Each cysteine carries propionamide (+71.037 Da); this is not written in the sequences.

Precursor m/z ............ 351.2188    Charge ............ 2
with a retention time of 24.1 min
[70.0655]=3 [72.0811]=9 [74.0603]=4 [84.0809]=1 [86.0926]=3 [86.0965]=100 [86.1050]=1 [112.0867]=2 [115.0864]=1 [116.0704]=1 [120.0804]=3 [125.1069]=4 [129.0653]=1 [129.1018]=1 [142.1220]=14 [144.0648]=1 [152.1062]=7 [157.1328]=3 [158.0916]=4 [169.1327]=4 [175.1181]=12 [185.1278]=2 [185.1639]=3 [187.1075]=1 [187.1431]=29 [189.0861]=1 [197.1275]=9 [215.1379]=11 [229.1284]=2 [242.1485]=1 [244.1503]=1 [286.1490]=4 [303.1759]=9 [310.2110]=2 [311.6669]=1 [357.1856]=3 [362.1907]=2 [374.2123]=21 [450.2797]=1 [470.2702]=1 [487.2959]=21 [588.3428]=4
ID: LTLAGAR (prob. 99%)
Modified residues: none
Calculated mass: 700.4232 Da
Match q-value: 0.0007
Protein match: Neurocan core protein (NCAN, O14594)
Location: 271-277
Taxon: Homo sapiens
Precursor neutral mass: 700.423 Da
Peak labels: immonium T 74.06, immonium L/I 86.10, immonium R-NH3 112.09, internal AG 129.07, internal LA-CO 157.13, y1-NH3 158.09, y1 175.12, internal LA 185.13, a2 187.14, b2-H2O 197.13, b2 215.14, y2-NH3 229.13, internal LAG 242.15, y5(2+) 244.15, y3-NH3 286.15, y3 303.18, b3-H2O 310.21, y4-NH3 357.19, y4 374.21, y5-NH3 470.27, y5 487.30, y6 588.34

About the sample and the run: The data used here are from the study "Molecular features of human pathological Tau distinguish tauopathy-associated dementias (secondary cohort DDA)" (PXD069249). Source organism: Homo sapiens. Conditions of this sample: material: brain tissue, Brodmann area 39; extract: sarkosyl-insoluble fraction; clinical group: progressive supranuclear palsy. Proteins were subjected to digestion with trypsin. These are HCD spectra acquired on Q Exactive HF.